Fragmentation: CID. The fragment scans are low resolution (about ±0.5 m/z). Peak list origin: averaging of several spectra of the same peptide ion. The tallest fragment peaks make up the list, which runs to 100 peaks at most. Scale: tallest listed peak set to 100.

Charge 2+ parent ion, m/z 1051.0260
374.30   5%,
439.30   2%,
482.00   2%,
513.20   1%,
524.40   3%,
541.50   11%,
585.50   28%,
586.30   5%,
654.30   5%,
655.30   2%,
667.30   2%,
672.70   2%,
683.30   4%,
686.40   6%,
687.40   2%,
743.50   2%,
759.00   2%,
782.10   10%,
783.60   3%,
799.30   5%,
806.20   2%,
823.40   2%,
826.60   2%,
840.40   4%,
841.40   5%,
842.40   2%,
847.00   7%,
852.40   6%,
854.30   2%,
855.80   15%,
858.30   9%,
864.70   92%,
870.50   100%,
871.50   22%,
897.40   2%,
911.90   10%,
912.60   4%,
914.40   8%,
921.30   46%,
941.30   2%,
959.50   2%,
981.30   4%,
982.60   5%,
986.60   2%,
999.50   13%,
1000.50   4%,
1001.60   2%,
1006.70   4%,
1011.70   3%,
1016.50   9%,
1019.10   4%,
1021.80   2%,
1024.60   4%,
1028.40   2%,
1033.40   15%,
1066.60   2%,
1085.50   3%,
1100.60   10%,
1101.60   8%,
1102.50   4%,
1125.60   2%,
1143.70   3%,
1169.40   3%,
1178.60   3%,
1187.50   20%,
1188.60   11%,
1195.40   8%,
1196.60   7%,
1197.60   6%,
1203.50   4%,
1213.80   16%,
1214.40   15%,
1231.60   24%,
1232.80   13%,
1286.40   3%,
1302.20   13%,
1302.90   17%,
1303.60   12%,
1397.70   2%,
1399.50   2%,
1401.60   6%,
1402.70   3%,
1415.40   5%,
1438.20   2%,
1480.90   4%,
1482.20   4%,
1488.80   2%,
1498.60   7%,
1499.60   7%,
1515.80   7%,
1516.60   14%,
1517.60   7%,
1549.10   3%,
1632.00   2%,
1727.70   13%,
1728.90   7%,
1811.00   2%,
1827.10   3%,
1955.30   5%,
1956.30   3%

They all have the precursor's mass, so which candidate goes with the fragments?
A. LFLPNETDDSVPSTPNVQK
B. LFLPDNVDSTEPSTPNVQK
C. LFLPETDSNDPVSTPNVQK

Answer B: LFLPDNVDSTEPSTPNVQK. Matched ions (b and y): 15 for A, 22 for B and 10 for C.

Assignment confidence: 0.99
Fragment matches: 870.50 -> y8, 864.70 -> y16(2+), 921.30 -> y17(2+), 585.50 -> y5 or y11-H2O(2+), 1231.60 -> b11, 871.50 -> y8+i, 1187.50 -> y11, 1302.90 -> y12, 1214.40 -> b11-NH3, 1516.60 -> b14, 999.50 -> y9, 1727.70 -> y16 or b16, 1188.60 -> y11+i, 911.90 -> y17-H2O(2+), 1100.60 -> y10, 1101.60 -> y10+i, 914.40 -> b8, 1515.80 -> y14, 1517.60 -> b14+i, 686.40 -> y6, 852.40 -> y8-H2O, 1401.60 -> y13, 799.30 -> b7, 982.60 -> y9-NH3, 1000.50 -> y9+i, 683.30 -> b6-NH3, 1085.50 -> b10-NH3, 1402.70 -> y13+i, 1397.70 -> b13-H2O, 687.40 -> y6+i, 897.40 -> b8-NH3